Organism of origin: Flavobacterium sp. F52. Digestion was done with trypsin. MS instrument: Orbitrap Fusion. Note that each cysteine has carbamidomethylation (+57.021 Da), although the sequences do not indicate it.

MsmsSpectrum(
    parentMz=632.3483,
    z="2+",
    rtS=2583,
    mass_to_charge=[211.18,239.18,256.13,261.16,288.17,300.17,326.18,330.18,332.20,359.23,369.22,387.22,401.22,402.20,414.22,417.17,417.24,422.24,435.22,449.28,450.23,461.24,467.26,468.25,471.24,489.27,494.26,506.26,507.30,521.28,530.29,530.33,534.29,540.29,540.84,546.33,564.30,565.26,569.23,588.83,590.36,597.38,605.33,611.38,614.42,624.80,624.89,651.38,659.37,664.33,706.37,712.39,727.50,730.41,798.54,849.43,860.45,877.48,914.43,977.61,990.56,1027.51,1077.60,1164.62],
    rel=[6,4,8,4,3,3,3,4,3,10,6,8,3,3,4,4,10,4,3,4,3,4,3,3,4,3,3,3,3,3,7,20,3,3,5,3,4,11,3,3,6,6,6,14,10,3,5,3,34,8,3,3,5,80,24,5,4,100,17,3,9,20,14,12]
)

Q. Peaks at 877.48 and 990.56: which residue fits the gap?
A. The match is leucine or isoleucine (L/I): gap 113.08, residue mass 113.08.

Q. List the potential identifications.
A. {"VSSLFAELLER": 0.99}

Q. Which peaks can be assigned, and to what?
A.
- 256.13: b3-H2O
- 332.20: int(LFA)
- 359.23: a4
- 369.22: b4-H2O
- 387.22: b4
- 417.24: y3
- 435.22: int(SSLF)
- 461.24: int(LFAE)
- 530.29: y9-H2O^2
- 530.33: y4
- 534.29: b5
- 605.33: b6
- 659.37: y5
- 712.39: y6-H2O
- 730.41: y6
- 860.45: y7-NH3
- 877.48: y7
- 990.56: y8
- 1077.60: y9
- 1164.62: y10

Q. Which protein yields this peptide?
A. HTH-type transcriptional activator RhaS (rhaS_5, A0AAC9D3Z3, Flavobacterium anhuiense), residues 200 to 210 (shared; other genes: 2).

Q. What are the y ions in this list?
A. y3, y4, y5, y6, y7, y8, y9 and y10.

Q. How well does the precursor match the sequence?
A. Taking 632.3508 as the calculated m/z, the error equals -4.0 ppm.